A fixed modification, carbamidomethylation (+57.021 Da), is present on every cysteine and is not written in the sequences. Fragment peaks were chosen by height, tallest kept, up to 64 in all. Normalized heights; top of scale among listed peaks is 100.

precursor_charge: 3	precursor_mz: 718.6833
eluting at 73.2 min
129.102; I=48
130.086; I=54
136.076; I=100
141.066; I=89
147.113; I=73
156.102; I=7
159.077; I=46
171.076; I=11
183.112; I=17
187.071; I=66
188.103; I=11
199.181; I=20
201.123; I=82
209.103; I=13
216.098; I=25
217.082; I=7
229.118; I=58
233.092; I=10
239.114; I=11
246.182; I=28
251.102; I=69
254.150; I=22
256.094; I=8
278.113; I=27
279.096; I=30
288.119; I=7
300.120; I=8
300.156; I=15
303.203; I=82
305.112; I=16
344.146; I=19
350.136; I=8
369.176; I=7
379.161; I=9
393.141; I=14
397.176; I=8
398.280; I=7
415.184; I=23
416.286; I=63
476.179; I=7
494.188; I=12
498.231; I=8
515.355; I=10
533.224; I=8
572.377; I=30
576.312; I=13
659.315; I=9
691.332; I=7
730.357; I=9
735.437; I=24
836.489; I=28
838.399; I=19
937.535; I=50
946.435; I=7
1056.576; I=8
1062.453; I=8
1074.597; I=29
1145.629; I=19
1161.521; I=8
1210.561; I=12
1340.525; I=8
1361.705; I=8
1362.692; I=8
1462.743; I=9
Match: ADIDYNTSEAHTTYGVLGVK (secure)
Calculated monoisotopic mass: 2153.0277 Da
Error: +0.2 ppm
Bonds covered: 16 of 19
Precursor neutral mass: 2153.028 Da
Explained peaks:
147.113	y1
246.182	y2
303.203	y3
416.286	y4
515.355	y5
572.377	y6
735.437	y7
836.489	y8
937.535	y9
1074.597	y10
1145.629	y11
1361.705	y13
1462.743	y14
187.071	b2
300.156	b3
415.184	b4
129.102	y1-H2O
130.086	y1-NH3
1056.576	y10-H2O
397.176	b4-H2O
159.077	a2
188.103	NT-CO internal
201.123	DI-CO internal
209.103	AH internal
216.098	NT internal
217.082	SE internal
229.118	DI internal
239.114	HT internal
251.102	DY-CO internal
278.113	YN internal
279.096	DY internal
288.119	SEA internal
344.146	DID internal
379.161	YNT internal
393.141	DYN internal
494.188	DYNT internal
136.076	imm(Y)

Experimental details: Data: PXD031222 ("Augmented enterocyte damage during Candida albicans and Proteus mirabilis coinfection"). The study's record names Candida albicans and Proteus mirabilis HI4320. The sample: strain: HI4320; medium: KBM cell culture medium; treatment: none (unconditioned medium); time: 5 h. Digestion: trypsin. Mass spectrometer used: Q Exactive HF.